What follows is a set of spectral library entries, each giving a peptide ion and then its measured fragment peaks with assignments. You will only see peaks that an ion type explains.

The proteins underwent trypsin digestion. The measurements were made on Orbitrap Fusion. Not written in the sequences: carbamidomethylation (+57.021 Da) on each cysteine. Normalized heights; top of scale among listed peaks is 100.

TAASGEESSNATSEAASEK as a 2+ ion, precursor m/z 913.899
[
130.0862 5 y1-NH3
145.0607 8 int SG
145.0970 62 a2
147.1127 16 y1
159.0763 10 int AS
173.0919 100 b2
187.0710 19 int GE
199.0721 6 int ES-H2O
217.0819 7 int ES
226.1180 7 b3-H2O
241.0818 6 int EE-H2O
244.1285 23 b3
259.0924 8 int EE
274.1040 19 int SGE
313.1492 10 b4-H2O
316.1129 8 int GEE
331.1620 6 b4
345.1389 9 int ASGE
345.1785 5 y3-H2O
359.1550 5 int SEAA
363.1862 44 y3
370.1708 9 b5-H2O
403.1458 9 int SGEE
434.2253 34 y4
499.2149 7 b6-H2O
505.2603 64 y5
628.2593 6 b7-H2O
634.3029 25 y6
721.3364 62 y7
822.3839 65 y8
893.4175 46 y9
1007.4616 44 y10
1094.4956 46 y11
1181.5276 85 y12
1292.5580 9 y13-H2O
1310.5809 37 y13
1496.6244 18 y15
1583.6686 7 y16
]
Confidence: 99%

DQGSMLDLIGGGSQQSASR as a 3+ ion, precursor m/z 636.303
[
175.1189 5 y1
201.1234 4 int LD-CO
216.0975 3 a2
227.0662 3 b2-NH3
229.1183 3 int LD
244.0927 9 b2
259.1044 2 int GGGS
262.1508 6 y2
301.1141 4 b3
329.6666 3 y6-H2O++
333.1880 5 y3
342.2022 2 int LDL
360.1586 3 int MLD
370.1355 3 b4-H2O
388.1465 3 b4
401.6936 2 y8-H2O++
420.2200 19 y4
458.7153 2 y10-H2O++
467.7206 4 y10++
501.1770 4 b5-H2O
519.1867 4 b5
524.2640 2 y11++
530.2690 3 y5-H2O
531.2524 4 y5-NH3
548.2787 20 y5
614.2603 3 b6-H2O
615.2442 4 b6-NH3
632.2715 5 b6
659.3111 5 y6-NH3
676.3378 11 y6
729.2849 5 b7-H2O
730.2777 3 b7-NH3
747.2981 20 b7
763.3700 8 y7
820.3909 11 y8
842.3720 9 b8-H2O
860.3823 17 b8
877.4120 23 y9
916.4224 7 y10-H2O
917.4117 8 y10-NH3
934.4340 100 y10
1047.5176 10 y11
]
Confidence: 99%